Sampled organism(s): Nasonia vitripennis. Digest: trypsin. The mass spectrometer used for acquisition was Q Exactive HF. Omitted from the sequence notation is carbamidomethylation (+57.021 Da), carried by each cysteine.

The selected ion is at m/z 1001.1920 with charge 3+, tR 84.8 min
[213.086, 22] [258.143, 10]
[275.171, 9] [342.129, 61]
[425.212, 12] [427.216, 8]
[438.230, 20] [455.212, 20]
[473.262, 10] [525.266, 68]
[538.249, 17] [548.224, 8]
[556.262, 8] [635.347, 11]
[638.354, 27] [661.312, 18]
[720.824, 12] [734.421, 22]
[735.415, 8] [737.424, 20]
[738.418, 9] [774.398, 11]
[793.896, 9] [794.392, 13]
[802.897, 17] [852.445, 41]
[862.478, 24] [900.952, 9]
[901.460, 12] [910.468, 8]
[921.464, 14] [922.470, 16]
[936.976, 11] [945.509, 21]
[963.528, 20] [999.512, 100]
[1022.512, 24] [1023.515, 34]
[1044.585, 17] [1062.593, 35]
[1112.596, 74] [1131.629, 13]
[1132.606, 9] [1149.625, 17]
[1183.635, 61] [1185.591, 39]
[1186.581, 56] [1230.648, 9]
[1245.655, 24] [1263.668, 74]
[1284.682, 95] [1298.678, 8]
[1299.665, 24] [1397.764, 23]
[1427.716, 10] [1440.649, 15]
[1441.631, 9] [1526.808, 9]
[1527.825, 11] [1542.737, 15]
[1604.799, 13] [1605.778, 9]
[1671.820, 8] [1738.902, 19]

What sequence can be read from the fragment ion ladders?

Charge 3+ and m/z 1001.1920 put the neutral mass of the precursor at 3000.554 Da.

With water plus a proton (19.018) as the starting point, the y ladder from the C-terminus reads:
y2 275.171: +256.153 = a gap that fits K + Q (order open)
y3 438.230: +163.059 = Y
y4 525.266: +87.036 = S
y5 638.354: +113.088 = L/I
y6 737.424: +99.070 = V
y7 852.445: +115.021 = D
y8 999.512: +147.067 = F
y9 1112.596: +113.084 = L/I
y10 1183.635: +71.039 = A
y11 1284.682: +101.047 = T
y12 1397.764: +113.082 = L/I
y13 1526.808: +129.044 = E
y15 1738.902: +212.094 = a gap that fits D + P (order open)
From the end of the y ladder to the whole peptide (MH+): 1262.66 = a gap that this step does not resolve

The b series goes from the N-terminus, and its starting value is a proton (1.007):
b(n) 425.212: +424.205 = a gap that this step does not resolve
b(n) 635.347: +210.135 = a gap that fits L/I + P (order open)
b(n) 734.421: +99.074 = V
b(n) 862.478: +128.057 = Q
b(n) 963.528: +101.050 = T
b(n) 1062.593: +99.065 = V
b(n) 1149.625: +87.032 = S
b(n) 1263.668: +114.043 = N
b(n) 1604.799: +341.131 = a gap that this step does not resolve

Sequence with mass gaps: <424.205><210.135>VQTVSN<212.094>ELTALFDVLSY<256.153>. I and L are not distinguished.

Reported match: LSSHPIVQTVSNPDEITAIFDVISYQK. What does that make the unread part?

424.205: LSSH, 424.207 by calculation
210.135: PI, 210.137 by calculation
212.094: PD, 212.080 by calculation
256.153: QK, 256.154 by calculation
The whole peptide comes to 3000.544 Da, against 3000.554 measured.

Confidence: 99%
Identified fragments:
999.512: y8
1284.682: y11
1263.668: b12
1112.596: y9
525.266: y4
342.129: int PDE
1183.635: y10
852.445: y7
1062.593: b10
638.354: y5
862.478: b8
1245.655: b12-H2O
1397.764: y12
734.421: b7
213.086: int PD
945.509: b9-H2O
737.424: y6
438.230: y3
455.212: int PDEI
963.528: b9
1738.902: y15
802.897: b15++
1044.585: b10-H2O
1149.625: b11
1604.799: b15
794.392: b15-NH3++
901.460: b17-H2O++ isotope
425.212: b4
936.976: b18-NH3++
635.347: b6
258.143: y2-NH3
473.262: b9-H2O++
1132.606: b11-NH3
275.171: y2
1526.808: y13
900.952: b17-H2O++
793.896: b15-H2O++
556.262: int PDEIT